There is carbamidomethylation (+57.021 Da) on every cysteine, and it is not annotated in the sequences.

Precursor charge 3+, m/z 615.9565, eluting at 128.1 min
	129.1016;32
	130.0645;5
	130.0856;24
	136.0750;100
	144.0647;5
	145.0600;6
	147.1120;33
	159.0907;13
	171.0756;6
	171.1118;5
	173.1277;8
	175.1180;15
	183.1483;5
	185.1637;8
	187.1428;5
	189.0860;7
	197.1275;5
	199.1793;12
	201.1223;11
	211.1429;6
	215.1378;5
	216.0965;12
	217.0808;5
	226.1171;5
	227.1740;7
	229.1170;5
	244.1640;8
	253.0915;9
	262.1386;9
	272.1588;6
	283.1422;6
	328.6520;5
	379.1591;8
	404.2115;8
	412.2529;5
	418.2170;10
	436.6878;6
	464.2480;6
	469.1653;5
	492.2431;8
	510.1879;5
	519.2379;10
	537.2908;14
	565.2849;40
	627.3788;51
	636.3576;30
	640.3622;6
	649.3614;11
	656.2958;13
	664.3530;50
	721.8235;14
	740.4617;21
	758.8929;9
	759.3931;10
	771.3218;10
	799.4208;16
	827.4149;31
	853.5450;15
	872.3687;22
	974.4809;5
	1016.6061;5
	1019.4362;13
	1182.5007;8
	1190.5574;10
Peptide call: RGFGFVYFTDHDAADK
Match confidence: 0.99
Close rivals: n/a
Modifications: none; Monoisotopic mass: 1844.8482 Da; Intensity explained: 62%; Backbone bonds with an ion: 11 of 15; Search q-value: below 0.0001; Protein's organism: Sparus aurata; Measured neutral mass: 1844.848 Da; Stretches of unproven order: R1-G4
Labelled peaks:
136.08,immonium Y
664.35,b6
565.28,b5
147.11,y1
129.10,y1-H2O
827.41,b7
636.36,a6
130.09,y1-NH3
872.37,y8
799.42,a7
537.29,a5
721.82,b12++
656.30,y6
1019.44,y9
771.32,y7
418.22,b4
1190.56,b10
519.24,y5
253.09,internal DH
262.14,y2
1182.50,y10
404.21,y4
189.09,internal TD-CO
436.69,y8++
974.48,b8
469.17,internal TDHD
217.08,internal TD
328.65,y6++

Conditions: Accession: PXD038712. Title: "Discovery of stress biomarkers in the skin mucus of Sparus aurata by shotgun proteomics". In terms of species, the sample is from Sparus aurata. Sample details: material: skin mucus; treatment: hypoxia. The peptides result from digestion with trypsin. Mass spectrometer used: Q Exactive.